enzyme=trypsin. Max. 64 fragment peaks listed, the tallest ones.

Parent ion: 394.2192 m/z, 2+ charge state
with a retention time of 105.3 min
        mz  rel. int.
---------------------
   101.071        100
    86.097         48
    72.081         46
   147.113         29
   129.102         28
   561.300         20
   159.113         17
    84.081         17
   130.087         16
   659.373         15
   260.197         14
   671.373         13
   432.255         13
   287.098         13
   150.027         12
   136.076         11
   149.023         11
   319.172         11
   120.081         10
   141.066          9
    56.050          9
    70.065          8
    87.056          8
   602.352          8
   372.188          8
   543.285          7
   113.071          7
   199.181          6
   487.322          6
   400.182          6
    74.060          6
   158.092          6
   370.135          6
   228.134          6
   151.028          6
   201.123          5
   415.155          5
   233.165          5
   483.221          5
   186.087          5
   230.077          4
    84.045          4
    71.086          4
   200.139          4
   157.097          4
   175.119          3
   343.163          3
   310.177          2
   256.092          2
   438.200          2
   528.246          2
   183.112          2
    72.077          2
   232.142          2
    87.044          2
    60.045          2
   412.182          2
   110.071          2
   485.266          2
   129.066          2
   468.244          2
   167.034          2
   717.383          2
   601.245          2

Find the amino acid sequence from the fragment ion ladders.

At charge 2+, a precursor m/z of 394.2192 gives a neutral mass of 786.424 Da.

y ladder (C-terminus first), start = water + proton (19.018):
y1 147.113: +128.095 = K
y2 260.197: +113.084 = L/I
y4 487.322: +227.125 = perhaps A + R, or L/I + N, or Q + V (order unknown)
y5 602.352: +115.030 = D
y6 659.373: +57.021 = G
Delta mass, final y ion to intact peptide (MH+): 128.06 = A with the terminal +57.02

From the N-terminus, the b series, with one proton (1.007) as its origin:
b1 129.066: +128.059 = A with the terminal +57.02
b2 186.087: +57.021 = G
b4 415.155: +229.068 = perhaps D + N (order unknown)
b5 528.246: +113.091 = L/I
Spacing between the final b ion and MH+ minus water: 241.17 = perhaps K + L/I (order unknown)

Given the precursor mass, the b ion at 415.155 and the y ion at 487.322 break bonds that are 114.04 apart: N

The matching sequence is [Carbamidomethyl]-AGDNILK, which has a calculated mass of 786.424 Da. Note that the steps do not separate L from I.

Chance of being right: 85%
Identified fragments:
84.081	imm(K-NH3)
86.097	imm(L/I)
87.056	imm(N)
101.071	a1
129.066	b1
129.102	y1-H2O
130.087	y1-NH3
147.113	y1
158.092	a2
186.087	b2
200.139	internal-NI-CO
228.134	internal-NI
230.077	internal-DN
260.197	y2
287.098	internal-GDN
343.163	internal-DNI
400.182	internal-GDNI
415.155	b4
487.322	y4
528.246	b5
602.352	y5
659.373	y6